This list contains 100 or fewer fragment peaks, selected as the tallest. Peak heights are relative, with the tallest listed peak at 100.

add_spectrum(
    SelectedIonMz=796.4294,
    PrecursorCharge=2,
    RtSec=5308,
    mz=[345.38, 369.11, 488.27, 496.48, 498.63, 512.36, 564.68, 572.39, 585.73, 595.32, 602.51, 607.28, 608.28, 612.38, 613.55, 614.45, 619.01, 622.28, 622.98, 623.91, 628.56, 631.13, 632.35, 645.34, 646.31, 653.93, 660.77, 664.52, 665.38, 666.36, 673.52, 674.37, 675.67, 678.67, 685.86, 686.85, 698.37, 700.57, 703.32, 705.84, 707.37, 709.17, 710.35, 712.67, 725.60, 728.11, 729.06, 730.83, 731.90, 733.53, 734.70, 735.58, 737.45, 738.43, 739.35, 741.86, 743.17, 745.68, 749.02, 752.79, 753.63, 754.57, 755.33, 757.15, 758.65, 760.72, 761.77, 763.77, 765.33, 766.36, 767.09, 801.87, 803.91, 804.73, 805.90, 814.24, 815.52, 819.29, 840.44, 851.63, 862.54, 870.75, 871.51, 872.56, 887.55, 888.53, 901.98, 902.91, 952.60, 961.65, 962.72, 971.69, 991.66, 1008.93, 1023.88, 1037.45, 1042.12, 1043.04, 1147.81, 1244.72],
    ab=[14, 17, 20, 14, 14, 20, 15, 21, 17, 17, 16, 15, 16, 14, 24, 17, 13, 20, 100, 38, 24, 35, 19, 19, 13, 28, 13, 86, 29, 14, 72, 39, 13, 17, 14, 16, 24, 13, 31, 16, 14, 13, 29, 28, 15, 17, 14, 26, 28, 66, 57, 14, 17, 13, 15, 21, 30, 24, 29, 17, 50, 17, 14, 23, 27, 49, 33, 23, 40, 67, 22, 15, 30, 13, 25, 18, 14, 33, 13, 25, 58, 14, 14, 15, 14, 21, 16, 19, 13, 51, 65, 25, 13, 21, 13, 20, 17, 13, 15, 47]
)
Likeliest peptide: VFTPSVVEPSFGLGR (confidence 0.50) / VFTPSVVEPSFGIGR (confidence 0.50)
Measured neutral mass: 1590.844 Da
Peaks accounted for (top candidate): y3 345.38; y7 733.53; y8 862.54; y9 961.65; y11 1147.81; y12 1244.72; y12++ 622.98; y13++ 673.52

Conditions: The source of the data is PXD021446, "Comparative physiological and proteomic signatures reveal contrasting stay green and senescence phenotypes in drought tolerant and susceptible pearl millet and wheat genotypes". The study's record names Triticum aestivum and [Pennisetum] glaucum subsp. monodii. Conditions of this sample: extract: total protein, SDS-PAGE pre-fractionated, in-gel tryptic digest. The peptides come from proteins digested with trypsin. These are CID spectra acquired on LTQ Orbitrap Elite. Low-resolution MS/MS; allow 0.5 m/z on fragment masses.